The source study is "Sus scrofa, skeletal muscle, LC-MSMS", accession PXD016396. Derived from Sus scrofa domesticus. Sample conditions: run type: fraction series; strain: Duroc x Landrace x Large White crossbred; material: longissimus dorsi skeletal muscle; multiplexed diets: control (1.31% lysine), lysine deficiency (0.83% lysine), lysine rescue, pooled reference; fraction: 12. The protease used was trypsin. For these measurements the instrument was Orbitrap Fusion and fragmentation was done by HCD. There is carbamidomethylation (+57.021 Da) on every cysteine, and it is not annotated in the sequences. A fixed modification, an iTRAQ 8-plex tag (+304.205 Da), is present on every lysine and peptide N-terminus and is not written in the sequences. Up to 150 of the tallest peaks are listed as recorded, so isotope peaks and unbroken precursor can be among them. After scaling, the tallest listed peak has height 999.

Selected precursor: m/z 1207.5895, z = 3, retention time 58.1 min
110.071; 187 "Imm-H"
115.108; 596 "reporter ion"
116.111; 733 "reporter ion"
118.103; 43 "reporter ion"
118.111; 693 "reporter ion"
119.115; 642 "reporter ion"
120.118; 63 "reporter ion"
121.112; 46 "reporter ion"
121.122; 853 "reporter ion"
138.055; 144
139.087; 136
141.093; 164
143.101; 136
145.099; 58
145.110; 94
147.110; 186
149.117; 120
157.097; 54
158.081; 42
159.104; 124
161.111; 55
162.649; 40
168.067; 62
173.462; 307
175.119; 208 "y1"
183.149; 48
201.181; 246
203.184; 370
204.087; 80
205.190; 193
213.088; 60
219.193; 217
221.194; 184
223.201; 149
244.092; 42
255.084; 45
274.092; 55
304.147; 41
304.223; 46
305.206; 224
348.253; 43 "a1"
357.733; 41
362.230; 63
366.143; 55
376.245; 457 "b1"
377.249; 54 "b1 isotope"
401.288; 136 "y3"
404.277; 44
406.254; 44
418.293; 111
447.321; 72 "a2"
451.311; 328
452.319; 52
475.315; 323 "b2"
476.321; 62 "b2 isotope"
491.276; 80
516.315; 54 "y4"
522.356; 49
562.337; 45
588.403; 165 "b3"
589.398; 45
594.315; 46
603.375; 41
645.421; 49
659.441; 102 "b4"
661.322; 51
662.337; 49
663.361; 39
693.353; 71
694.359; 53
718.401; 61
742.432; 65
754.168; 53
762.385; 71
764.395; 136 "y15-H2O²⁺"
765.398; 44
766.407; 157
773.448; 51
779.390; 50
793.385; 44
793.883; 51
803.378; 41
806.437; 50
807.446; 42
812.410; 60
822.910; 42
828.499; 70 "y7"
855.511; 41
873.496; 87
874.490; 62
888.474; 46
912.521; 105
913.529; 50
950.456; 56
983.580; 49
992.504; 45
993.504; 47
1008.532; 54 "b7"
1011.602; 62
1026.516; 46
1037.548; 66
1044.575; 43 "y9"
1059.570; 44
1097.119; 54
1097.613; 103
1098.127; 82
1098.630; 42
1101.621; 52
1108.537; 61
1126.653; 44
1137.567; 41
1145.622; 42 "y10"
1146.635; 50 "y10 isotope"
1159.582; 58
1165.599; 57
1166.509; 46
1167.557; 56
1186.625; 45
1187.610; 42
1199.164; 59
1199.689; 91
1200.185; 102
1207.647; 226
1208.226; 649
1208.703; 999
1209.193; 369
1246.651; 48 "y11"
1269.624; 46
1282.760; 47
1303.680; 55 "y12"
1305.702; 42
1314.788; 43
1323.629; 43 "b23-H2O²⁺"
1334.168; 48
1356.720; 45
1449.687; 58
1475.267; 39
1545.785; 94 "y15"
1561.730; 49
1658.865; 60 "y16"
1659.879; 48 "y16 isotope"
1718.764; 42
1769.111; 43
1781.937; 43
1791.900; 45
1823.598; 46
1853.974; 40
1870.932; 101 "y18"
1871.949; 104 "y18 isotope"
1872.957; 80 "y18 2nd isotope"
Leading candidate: AVLASM(ox)DNENM(ox)HTPDIGGQGTTSEAIQDIIR [probable, 90%]
PTMs: oxidation on M6 and oxidation on M11 | Chemical formula: C142[13C]7H246N43[15N]O56S2 | Calculated mass: 3619.7401 Da | Mass error: +1.8 ppm | Matched intensity: 38% | Measured neutral mass: 3619.747 Da